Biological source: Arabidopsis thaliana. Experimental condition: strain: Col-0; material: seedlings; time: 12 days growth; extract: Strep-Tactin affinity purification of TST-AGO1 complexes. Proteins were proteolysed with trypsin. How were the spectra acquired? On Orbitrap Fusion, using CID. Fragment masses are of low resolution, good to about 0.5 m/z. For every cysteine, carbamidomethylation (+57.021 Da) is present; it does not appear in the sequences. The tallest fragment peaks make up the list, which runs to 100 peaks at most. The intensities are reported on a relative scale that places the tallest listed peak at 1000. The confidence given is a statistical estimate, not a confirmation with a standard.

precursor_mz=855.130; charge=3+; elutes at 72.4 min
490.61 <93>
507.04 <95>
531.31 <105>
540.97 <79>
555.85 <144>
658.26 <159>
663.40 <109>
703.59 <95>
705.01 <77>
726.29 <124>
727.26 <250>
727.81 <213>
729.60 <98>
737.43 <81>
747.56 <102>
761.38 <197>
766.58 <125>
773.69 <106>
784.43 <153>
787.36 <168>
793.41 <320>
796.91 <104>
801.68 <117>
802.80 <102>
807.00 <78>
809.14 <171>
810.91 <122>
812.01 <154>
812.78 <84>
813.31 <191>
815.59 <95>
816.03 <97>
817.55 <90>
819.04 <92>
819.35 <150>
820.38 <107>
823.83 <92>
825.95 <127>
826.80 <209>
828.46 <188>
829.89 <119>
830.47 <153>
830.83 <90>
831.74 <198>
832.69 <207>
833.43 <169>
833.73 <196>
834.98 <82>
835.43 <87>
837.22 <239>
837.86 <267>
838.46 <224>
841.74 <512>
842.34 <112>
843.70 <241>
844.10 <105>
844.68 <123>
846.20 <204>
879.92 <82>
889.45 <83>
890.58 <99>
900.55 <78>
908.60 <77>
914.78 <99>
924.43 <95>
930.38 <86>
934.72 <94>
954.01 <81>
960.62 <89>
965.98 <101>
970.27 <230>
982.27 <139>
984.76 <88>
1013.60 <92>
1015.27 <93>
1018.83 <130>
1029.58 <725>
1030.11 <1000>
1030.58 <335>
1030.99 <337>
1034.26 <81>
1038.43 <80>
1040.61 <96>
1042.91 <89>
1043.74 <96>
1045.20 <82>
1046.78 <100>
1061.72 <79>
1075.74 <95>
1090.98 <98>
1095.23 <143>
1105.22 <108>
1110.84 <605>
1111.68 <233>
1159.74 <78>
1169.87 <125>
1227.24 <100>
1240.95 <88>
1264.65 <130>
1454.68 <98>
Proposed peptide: FVLEHVEEKNVEPLLEGLLEAR
Match probability: 90%
Mods: none; Chemical formula: C116H187N29O36; Theoretical neutral mass: 2562.3694 Da; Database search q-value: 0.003
Assignments:
* 658.26 = y6
* 727.26 = y13++ or b12++
* 787.36 = y7
* 832.69 = b14++
* 900.55 = y8
* 982.27 = b17++
* 1013.60 = y9
* 1038.43 = y18++ or b18++
* 1095.23 = b19++
* 1110.84 = y10